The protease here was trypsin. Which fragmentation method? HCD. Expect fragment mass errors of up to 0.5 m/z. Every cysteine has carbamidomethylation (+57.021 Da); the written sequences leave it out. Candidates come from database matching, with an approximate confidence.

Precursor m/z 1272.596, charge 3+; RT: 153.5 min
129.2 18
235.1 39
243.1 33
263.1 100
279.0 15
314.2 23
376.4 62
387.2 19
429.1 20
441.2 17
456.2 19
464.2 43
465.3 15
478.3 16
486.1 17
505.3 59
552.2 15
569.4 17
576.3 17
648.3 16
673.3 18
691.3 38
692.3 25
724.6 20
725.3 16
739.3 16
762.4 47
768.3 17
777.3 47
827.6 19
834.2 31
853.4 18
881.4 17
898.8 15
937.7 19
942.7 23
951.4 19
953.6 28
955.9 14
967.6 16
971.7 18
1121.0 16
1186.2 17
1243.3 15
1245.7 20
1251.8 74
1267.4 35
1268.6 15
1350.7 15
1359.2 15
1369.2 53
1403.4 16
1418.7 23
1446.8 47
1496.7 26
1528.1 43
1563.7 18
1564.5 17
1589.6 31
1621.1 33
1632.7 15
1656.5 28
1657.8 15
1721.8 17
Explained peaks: b2 at 263.1; b3 at 376.4; b4 at 505.3; b7 at 762.4; y4 at 464.2; y26^2 at 1528.1; a2 at 235.1; b6 at 691.3; y28^2 at 1621.1; y29^2 at 1656.5; y1-H2O at 129.2; b6-H2O at 673.3; y7 at 853.4; y27^2 at 1563.7; b5 at 576.3; y20^2 at 1186.2; y21^2 at 1243.3; y4+i at 465.3; y23-H2O^2 at 1359.2; y16^2 at 955.9
Putative IDs:
* DFLEADAYGVSYNM(ox)KADIEDELDKTIELFSTEK: 90%
Mods: oxidation on M14
Calculated monoisotopic mass: 3814.7659 Da
Share of listed intensity explained: 39%
Bonds covered: 11 of 32
Measured neutral mass: 3814.766 Da
Residues the ladder does not order: D1-F2, Y8-Y12, M14-D17, I18-I26, E27-F29, S30-K33